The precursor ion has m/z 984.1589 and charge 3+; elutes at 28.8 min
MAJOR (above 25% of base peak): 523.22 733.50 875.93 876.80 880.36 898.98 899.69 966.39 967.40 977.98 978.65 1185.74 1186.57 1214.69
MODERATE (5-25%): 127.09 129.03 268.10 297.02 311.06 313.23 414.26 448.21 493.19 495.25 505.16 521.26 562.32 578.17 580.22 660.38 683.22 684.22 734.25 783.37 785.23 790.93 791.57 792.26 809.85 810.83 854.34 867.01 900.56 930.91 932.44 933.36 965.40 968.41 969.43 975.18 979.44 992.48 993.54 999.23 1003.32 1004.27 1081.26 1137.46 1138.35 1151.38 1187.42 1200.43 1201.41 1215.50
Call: GPTGPIGPP[Oxidation]GPAGQP[Oxidation]GDKGEGGAP[Oxidation]GLP[Oxidation]GIAGPR (0.35)
Peak assignments: y19^2 = 875.93, y10 = 966.39, y26^2 = 1186.57, y27^2 = 1214.69, y29^3 = 880.36, b6 = 523.22, y10 13C = 967.40, precursor-H2O^3 = 977.98, y16^2 = 733.50, y7 = 683.22, b7 = 580.22, y13 = 1151.38, y17^2 or y26^3 = 790.93, b14 = 1200.43, b17-H2O^2 = 734.25, b6-H2O = 505.16, y7 13C = 684.22, b14 13C = 1201.41, y5-H2O or a6 = 495.25, y3-H2O = 311.06, y25^2 = 1137.46

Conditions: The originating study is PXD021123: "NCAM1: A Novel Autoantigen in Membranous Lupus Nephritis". The sample was obtained from Homo sapiens. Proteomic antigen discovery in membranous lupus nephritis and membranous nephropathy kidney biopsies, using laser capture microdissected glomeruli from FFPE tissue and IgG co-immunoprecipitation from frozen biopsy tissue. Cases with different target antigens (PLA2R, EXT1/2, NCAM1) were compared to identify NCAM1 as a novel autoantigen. Conditions of this sample: material: frozen kidney biopsy tissue; extract: IgG co-immunoprecipitation (protein G beads). Digestion enzyme: trypsin. Instrument: Orbitrap Fusion Lumos (fragmentation by HCD). Fragments were measured at unit resolution, so match them within 0.5 m/z.